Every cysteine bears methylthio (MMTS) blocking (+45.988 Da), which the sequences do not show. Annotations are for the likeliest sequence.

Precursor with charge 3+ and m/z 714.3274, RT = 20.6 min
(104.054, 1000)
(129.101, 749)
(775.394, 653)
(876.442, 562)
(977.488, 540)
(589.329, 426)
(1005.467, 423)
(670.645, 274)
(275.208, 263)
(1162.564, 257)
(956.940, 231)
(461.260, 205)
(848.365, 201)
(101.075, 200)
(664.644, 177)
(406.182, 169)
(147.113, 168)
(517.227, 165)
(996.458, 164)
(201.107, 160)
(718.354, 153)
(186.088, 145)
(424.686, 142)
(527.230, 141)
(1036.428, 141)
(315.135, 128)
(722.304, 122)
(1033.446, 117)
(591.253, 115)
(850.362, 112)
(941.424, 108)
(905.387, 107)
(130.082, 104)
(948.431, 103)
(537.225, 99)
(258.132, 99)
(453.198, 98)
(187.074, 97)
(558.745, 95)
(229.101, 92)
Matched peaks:
mz,ion
147.113,y1 +K
275.208,y2 +K
589.329,y6
775.394,y8 +GE
876.442,y9 +T
977.488,y10 +T
1162.564,y12 +GQ
956.940,y20++
1005.467,y21++ +P
670.645,y21+++
229.101,b2 +MP
537.225,b6
722.304,b8 +GQ
850.362,b9 +Q
1036.428,b11 +EG
129.101,y1-H2O
948.431,y20-NH3++
996.458,y21-H2O++
201.107,a2
186.088,GQ internal
406.182,PGGGH internal
104.054,M immonium
Peptide: MPGGGHGQQEGQTTGEGAGEKK
Posterior probability: 0.99
Elemental formula: C85H137N29O34S | Monoisotopic mass: 2139.9603 Da | Matched intensity: 74% | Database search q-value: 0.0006 | Measured neutral mass: 2139.960 Da

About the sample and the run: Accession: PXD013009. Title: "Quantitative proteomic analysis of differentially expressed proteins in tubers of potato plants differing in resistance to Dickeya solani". The sample material stems from Solanum tuberosum. Recorded for this sample: material: tuber tissue. enzyme=trypsin. MS/MS acquired on Q Exactive.